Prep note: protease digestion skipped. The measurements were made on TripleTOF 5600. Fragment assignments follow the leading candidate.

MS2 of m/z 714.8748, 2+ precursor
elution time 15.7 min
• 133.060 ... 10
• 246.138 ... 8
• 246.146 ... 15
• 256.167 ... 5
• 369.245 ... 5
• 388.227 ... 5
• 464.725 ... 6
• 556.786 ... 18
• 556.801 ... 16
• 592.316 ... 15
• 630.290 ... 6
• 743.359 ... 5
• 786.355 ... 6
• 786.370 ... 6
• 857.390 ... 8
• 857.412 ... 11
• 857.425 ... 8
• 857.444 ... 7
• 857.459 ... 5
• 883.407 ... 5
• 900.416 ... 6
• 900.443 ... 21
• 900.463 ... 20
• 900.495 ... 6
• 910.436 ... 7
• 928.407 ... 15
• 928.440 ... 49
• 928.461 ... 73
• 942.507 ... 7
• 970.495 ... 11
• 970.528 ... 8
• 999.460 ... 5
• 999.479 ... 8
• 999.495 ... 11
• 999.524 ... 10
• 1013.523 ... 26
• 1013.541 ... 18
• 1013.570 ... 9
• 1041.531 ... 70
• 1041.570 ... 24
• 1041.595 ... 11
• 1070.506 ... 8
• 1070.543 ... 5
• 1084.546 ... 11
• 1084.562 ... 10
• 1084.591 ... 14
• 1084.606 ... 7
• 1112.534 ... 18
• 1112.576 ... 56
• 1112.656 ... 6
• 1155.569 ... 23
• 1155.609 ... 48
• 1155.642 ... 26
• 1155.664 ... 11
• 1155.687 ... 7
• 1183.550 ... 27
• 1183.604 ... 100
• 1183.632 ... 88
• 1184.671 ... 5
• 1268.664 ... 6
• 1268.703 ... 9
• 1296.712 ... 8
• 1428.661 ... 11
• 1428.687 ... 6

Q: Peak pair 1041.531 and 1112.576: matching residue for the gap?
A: Here the gap is 71.045, a match for alanine (A) with its residue mass of 71.037.

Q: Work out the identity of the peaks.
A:
y1 +N: 133.060
y2 +I: 246.146
b6: 630.290
b7 +L: 743.359
b9 +GG: 857.412
b10 +A: 928.440
b10++: 464.725
b11 +I: 1041.531
b12 +A: 1112.576
b12++: 556.786
b13 +A: 1183.604
b13++: 592.316
b14 +I: 1296.712
y13-H2O: 1268.664
b10-H2O: 910.436
a11: 1013.541
a13: 1155.609
internal-AIA: 256.167

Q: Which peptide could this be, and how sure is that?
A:
1) AASEDRLGGAIAAIN, probability 99%

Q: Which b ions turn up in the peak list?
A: b6, b7, b9, b10, b11, b12, b13 and b14.

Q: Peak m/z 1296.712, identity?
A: That peak, m/z 1296.712, is b14: the first 14 residues (AASEDRLGGAIAAI), charge 1+.